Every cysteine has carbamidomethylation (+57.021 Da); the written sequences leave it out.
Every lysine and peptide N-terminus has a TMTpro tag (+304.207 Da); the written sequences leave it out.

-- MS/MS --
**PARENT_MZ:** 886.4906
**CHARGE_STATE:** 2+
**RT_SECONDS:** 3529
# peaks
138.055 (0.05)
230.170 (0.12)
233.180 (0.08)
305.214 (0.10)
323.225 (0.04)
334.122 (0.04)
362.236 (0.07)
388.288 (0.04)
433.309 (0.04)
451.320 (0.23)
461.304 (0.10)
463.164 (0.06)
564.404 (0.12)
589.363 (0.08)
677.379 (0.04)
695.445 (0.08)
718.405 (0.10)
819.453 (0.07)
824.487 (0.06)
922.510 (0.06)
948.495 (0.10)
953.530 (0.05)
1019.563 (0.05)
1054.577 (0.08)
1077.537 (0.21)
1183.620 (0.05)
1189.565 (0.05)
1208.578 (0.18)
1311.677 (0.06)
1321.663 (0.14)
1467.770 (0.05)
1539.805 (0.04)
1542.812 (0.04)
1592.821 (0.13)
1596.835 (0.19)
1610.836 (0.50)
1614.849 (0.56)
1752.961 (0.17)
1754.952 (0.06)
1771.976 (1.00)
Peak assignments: 451.320 y1, 564.404 y2, 695.445 y3, 824.487 y4, 953.530 y5, 1054.577 y6, 1183.620 y7, 1311.677 y8, 362.236 b1, 461.304 b2, 589.363 b3, 718.405 b4, 819.453 b5, 948.495 b6, 1077.537 b7, 1208.578 b8, 1321.663 b9, 433.309 a2, 1771.976 p, 305.214 cleaved tag
Putative peptide: GVQETEEMLK (0.99)
Mods: only the fixed ones; Elemental formula: C64[13C]14H132N14[15N]4O25S; Monoisotopic mass: 1770.9683 Da; Explained intensity: 55%; Backbone bonds with an ion: 9 of 9; Species: Rattus norvegicus

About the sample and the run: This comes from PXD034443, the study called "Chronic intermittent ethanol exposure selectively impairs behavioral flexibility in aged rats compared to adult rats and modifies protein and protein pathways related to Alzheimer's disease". The origin of the sample is Rattus norvegicus. Proteolysis: trypsin. Source instrument: Q Exactive HF.